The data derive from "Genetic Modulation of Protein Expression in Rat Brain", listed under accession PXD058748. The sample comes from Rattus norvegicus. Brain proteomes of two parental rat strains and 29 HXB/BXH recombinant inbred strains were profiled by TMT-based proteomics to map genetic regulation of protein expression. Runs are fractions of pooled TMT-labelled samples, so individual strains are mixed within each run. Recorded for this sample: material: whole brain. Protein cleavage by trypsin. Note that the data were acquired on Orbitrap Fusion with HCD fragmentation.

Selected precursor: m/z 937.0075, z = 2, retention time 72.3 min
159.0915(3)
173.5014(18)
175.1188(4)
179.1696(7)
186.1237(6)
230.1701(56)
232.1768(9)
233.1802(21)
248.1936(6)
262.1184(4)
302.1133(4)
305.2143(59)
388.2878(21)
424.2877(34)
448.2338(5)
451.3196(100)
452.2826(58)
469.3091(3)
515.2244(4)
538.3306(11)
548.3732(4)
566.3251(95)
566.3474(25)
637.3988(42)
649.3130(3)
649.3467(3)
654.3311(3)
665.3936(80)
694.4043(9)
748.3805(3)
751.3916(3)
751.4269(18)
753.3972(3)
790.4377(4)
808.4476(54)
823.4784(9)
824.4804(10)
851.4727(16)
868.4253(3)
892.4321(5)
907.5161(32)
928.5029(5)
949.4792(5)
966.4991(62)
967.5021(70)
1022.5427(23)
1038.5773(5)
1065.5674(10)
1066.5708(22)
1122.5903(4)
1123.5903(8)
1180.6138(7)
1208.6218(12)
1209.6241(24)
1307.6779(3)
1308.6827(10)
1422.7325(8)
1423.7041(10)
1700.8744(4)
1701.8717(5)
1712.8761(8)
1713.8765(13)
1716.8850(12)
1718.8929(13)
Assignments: y(1) = 451.3196; y(2) = 566.3474; y(3) = 694.4043; y(4) = 751.4269; y(5) = 808.4476; y(6) = 907.5161; y(7) = 1022.5427; y(8) = 1208.6218; b(1) = 452.2826; b(2) = 566.3251; b(3) = 665.3936; b(4) = 851.4727; b(5) = 966.4991; b(6) = 1065.5674; b(7) = 1122.5903; b(9) = 1307.6779; y(5)-H2O = 790.4377; b(5)-NH3 = 949.4792; a(1) = 424.2877; a(2) = 538.3306; a(3) = 637.3988; a(4) = 823.4784; p-NH3²⁺ = 928.5029; int WD = 302.1133; int NVWD = 515.2244; W immonium = 159.0915; tag ion = 305.2143; a(4) iso1 = 824.4804; b(5) iso1 = 967.5021
ID: (tmtpro)-FNVWDVGGQDK(tmtpro)
Confidence: confident
Could also be: none found
Formula: C73[13C]14H131N17[15N]4O24 | Error: -1.2 ppm | Intensity explained: 72% | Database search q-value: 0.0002 | Source protein: ADP-ribosylation factor 6 (Arf6, P62332) | Order not fixed by the main ion series: none